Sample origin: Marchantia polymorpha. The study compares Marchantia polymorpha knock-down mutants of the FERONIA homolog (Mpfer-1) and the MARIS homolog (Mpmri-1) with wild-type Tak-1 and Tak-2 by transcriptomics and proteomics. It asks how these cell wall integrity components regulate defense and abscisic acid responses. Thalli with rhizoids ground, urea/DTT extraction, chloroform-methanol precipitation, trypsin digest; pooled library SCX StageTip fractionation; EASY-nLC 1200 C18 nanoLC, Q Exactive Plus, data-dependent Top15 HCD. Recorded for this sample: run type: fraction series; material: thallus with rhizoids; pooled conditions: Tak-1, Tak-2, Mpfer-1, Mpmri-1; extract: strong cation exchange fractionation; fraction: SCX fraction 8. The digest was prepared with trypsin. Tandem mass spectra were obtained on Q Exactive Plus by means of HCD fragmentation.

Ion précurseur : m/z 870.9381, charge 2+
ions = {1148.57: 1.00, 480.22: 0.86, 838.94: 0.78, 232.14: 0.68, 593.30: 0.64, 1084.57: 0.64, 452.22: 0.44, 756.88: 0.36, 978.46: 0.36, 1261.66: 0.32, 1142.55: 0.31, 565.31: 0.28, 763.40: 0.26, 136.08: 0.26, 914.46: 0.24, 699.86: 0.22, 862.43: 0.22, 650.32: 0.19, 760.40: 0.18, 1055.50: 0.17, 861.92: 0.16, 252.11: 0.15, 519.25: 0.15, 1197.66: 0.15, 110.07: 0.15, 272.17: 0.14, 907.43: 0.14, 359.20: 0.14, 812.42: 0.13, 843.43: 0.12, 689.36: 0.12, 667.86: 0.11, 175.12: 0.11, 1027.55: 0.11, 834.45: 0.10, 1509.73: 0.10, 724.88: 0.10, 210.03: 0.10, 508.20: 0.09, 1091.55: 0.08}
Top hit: IDNHIGIAM(+15.99)AGLTADGR (0.99)
Chemical formula: C72H121N23O25S; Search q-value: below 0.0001; From protein: Proteasome subunit alpha type (AXG93_138s1220, A0A176VNJ1); Residues: 66-82; Observed mass: 1739.862 Da; Order not shown by the fragments: I1-D2, G11-L12, T13-D15
Peak labels: y1+ 175.12, y2+ 232.14, y5+ 519.25, y7+ 689.36, y8+ 760.40, y9+ 907.43, y10+ 978.46, y11+ 1091.55, y12+ 1148.57, y13+ 1261.66, y14++ 699.86, y15++ 756.88, b4+ 480.22, b5+ 593.30, b6+ 650.32, b7+ 763.40, b8+ 834.45, b15+ 1509.73, y9-CH4SO+ 843.43, y10-CH4SO+ 914.46, y11-CH4SO+ 1027.55, y12-CH4SO+ 1084.57, y13-CH4SO+ 1197.66, y14-CH4SO++ 667.86, a4+ 452.22, a5+ 565.31, p-CH4SO++ 838.94, p-NH3++ 862.43, NH internal 252.11, immonium H 110.07